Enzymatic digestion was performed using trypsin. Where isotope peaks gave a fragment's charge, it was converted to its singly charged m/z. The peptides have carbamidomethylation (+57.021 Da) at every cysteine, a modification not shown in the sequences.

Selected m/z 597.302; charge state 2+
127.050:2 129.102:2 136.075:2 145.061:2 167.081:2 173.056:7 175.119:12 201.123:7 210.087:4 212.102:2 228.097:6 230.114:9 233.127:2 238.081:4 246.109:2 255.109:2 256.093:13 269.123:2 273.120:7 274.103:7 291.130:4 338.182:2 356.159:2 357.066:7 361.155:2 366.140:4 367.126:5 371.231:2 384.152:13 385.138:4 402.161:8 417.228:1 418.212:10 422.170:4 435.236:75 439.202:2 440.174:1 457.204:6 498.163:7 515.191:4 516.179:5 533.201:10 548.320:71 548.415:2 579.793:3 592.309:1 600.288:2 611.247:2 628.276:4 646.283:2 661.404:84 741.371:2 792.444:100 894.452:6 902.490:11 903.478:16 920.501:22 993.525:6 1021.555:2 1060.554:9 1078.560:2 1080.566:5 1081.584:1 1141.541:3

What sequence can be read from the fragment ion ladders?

The precursor has m/z 597.302 and charge 2+, which gives a neutral mass of 1192.589 Da.

y series, read from the C-terminus, starting from water plus a proton (19.018):
y1 175.119: +156.101 = R
y2 338.182: +163.063 = Y
y3 435.236: +97.054 = P
y4 548.320: +113.084 = L/I
y5 661.404: +113.084 = L/I
y6 792.444: +131.040 = M
y7 920.501: +128.057 = Q
y8 1021.555: +101.054 = T
Delta mass, final y ion to intact peptide (MH+): 172.04 = a gap consistent with D + G

b series, N-terminal residue first, counted from a proton (1.007):
b2 173.056: +172.049 = a gap consistent with D + G
b3 274.103: +101.047 = T
b4 402.161: +128.058 = Q
b5 533.201: +131.040 = M
b6 646.283: +113.082 = L/I

Together the steps give [gap 172.049]TQMLLPYR, with each open stretch written as its mass. Any L could be I.

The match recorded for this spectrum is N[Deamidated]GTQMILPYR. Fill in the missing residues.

- N[Deamidated]G: calculated 172.048, observed 172.049
The peptide's calculated mass is 1192.591 Da.

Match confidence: 99%
Matched peaks: immonium Y = 136.075; a2 = 145.061; b2 = 173.056; y1 = 175.119; internal TQ-H2O = 212.102; internal TQ = 230.114; a3 = 246.109; b3-H2O = 256.093; b3 = 274.103; y2 = 338.182; internal TQM = 361.155; b4-H2O = 384.152; b4-NH3 = 385.138; b4 = 402.161; y3-NH3 = 418.212; y3 = 435.236; b5-H2O = 515.191; b5-NH3 = 516.179; b5 = 533.201; y4 = 548.320; b6-H2O = 628.276; b6 = 646.283; y5 = 661.404; y6 = 792.444; y7-NH3 = 903.478; y7 = 920.501; y8 = 1021.555; y9-H2O = 1060.554